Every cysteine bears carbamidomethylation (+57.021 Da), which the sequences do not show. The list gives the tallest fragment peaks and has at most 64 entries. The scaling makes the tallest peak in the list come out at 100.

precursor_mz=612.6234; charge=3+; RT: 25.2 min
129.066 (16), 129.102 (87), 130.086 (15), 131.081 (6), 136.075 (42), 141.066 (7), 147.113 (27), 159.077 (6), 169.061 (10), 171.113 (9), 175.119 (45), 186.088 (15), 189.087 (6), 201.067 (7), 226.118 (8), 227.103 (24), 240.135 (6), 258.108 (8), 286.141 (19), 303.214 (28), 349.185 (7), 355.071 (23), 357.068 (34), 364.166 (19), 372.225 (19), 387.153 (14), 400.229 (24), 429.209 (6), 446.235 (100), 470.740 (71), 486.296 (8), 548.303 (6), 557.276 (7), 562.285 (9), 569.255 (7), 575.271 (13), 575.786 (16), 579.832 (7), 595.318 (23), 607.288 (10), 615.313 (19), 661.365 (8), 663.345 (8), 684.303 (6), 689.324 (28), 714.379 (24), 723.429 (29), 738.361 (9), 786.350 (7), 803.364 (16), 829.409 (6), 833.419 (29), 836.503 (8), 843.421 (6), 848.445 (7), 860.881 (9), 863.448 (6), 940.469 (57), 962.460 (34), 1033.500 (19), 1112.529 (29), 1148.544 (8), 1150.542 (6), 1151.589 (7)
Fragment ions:
| m/z | ion |
|---|---|
| 136.075 | Imm-Y |
| 175.119 | y(1) |
| 349.185 | y(3) |
| 429.209 | y(4)-NH3 |
| 446.235 | y(4) |
| 557.276 | y(5)-H2O |
| 575.271 | y(5) |
| 661.365 | b(5) |
| 689.324 | y(6) |
| 786.350 | y(7)-NH3 |
| 803.364 | y(7) |
| 833.419 | b(7) |
| 962.460 | b(8) |
| 1033.500 | b(9) |
Rank 1: VYRIEGDEANNEPSSR (prob. 0.99)
Modified residues: none
Intensity explained: 30%
Bond coverage: 9 of 15
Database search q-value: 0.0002
Protein match: DNA-directed RNA polymerases I, II, and III subunit RPABC3 (100115406, A0A7M7G1R5)
Residues: 97-112
Residues the ladder does not order: V1-E5, G6-D7
Probably mixed in: IGDPEVDQPQK, charge 2, m/z 613.31; its peaks: y(1) 147.113, b(2) 171.113, b(3) 286.141, y(3) 372.225, y(5) 615.313, y(6) 714.379, y(7) 843.421, y(8) 940.469, y(10) 1112.529

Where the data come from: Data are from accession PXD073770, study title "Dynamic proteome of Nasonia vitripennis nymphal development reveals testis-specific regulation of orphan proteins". Taxonomy: Nasonia vitripennis. The protease here was trypsin. Instrument for these spectra: Q Exactive HF.